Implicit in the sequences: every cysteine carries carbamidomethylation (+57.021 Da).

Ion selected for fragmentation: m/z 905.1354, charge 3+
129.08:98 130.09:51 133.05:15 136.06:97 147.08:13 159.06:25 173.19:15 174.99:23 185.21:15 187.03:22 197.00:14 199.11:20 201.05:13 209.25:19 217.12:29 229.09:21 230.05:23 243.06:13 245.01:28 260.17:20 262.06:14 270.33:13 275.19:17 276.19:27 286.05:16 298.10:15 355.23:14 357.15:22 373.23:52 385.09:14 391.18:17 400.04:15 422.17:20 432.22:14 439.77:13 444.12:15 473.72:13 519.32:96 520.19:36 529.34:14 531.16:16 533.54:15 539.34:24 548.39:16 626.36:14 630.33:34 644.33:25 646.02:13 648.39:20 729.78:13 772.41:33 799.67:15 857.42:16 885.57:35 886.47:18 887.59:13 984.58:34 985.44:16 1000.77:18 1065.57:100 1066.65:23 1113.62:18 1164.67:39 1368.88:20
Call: KISSLDQLVEGESYVCGSIEPFKK
Reliability: 0.90
Mods: only the fixed ones
Calculated mass: 2712.3680 Da
Explained intensity: 51%
Bond coverage: 12 of 23
Assigned peaks: 147.08 -> y1, 275.19 -> y2, 422.17 -> y3, 519.32 -> y4, 260.17 -> y4 2+, 648.39 -> y5, 1065.57 -> y9, 1164.67 -> y10, 529.34 -> b5, 644.33 -> b6, 885.57 -> b8, 984.58 -> b9, 1113.62 -> b10, 129.08 -> y1-H2O, 630.33 -> y5-H2O, 626.36 -> b6-H2O, 772.41 -> b7 or y13 2+, 136.06 -> immonium Y, 520.19 -> y4 13C, 886.47 -> b8 13C, 985.44 -> b9 13C, 1066.65 -> y9 13C

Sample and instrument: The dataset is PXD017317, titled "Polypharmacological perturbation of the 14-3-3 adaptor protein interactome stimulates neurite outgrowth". Sample source (organism): Rattus norvegicus. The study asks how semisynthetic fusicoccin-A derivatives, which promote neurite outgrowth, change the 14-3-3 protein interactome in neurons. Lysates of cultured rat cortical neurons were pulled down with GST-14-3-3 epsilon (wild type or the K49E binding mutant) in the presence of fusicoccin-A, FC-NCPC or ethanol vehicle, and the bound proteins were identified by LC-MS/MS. Protease used: trypsin. Instrument used: Orbitrap Fusion. The fragment scans are low resolution (about ±0.5 m/z).